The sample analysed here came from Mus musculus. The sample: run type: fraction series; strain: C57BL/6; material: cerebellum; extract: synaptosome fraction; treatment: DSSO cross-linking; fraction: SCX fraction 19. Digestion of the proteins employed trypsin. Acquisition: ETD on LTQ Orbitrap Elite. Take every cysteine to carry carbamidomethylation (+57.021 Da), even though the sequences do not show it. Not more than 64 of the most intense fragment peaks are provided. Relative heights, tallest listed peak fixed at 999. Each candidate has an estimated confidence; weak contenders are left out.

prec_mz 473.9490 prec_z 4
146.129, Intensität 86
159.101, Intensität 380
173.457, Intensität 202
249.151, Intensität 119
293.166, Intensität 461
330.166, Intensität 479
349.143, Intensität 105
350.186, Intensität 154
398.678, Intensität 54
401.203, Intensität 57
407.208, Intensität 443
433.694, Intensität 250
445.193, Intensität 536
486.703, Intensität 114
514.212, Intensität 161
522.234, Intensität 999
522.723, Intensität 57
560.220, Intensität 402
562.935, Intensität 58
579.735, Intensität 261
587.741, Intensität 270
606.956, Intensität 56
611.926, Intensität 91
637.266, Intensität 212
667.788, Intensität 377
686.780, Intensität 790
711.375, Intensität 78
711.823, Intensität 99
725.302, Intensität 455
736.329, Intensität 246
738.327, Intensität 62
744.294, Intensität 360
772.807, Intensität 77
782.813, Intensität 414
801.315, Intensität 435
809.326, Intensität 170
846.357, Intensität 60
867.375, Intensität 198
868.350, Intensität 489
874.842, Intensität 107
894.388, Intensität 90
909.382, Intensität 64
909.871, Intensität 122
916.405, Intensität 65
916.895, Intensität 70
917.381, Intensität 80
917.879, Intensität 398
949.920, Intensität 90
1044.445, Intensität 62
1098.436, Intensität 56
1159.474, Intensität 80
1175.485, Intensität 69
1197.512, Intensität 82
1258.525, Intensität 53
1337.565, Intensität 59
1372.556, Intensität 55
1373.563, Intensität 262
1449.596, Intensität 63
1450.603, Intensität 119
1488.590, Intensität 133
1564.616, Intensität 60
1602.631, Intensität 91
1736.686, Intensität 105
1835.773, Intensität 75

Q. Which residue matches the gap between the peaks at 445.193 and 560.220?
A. Subtraction gives 115.027, which matches the residue mass of aspartate (D) (115.027).

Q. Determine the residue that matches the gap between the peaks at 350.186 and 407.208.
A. Observed difference: 57.022. Matching residue: glycine (G). Residue mass: 57.021.

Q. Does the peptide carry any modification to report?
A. Yes. Present: oxidation on M2.

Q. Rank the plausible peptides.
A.
1. KM(+15.99)GGDDVMACVHDDNGR (confidence 99%)

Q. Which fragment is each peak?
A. {"c5": 522.234, "z12²⁺": 686.780, "z4": 445.193, "c16²⁺": 868.350, "z3": 330.166, "c2": 293.166, "c13²⁺": 725.302, "c4": 407.208, "z15²⁺": 801.315, "c14²⁺": 782.813, "z5": 560.220, "z1": 159.101, "c12²⁺": 667.788, "z13²⁺": 744.294, "z12+H": 1373.563, "z10²⁺": 579.735, "c7": 736.329, "c6": 637.266, "c8": 867.375, "z9²⁺": 514.212, "c3": 350.186, "z13+H": 1488.590, "z16²⁺": 874.842, "z6²⁺": 349.143, "z15+H": 1602.631, "c1": 146.129, "c11": 1197.512, "z14²⁺": 772.807, "c13": 1449.596, "c14": 1564.616, "c10": 1098.436, "z12": 1372.556, "z7²⁺": 398.678}

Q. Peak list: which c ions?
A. c1, c2, c3, c4, c5, c6, c7, c8, c10, c11, c12, c13, c14 and c16.

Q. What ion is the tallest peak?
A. The peak at m/z 522.234 is the ion c5, which here means the first 5 residues (KMGGD), charge 1+.

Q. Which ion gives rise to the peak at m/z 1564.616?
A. The m/z 1564.616 peak is c14, meaning the first 14 residues (KMGGDDVMACVHDD), charge 1+.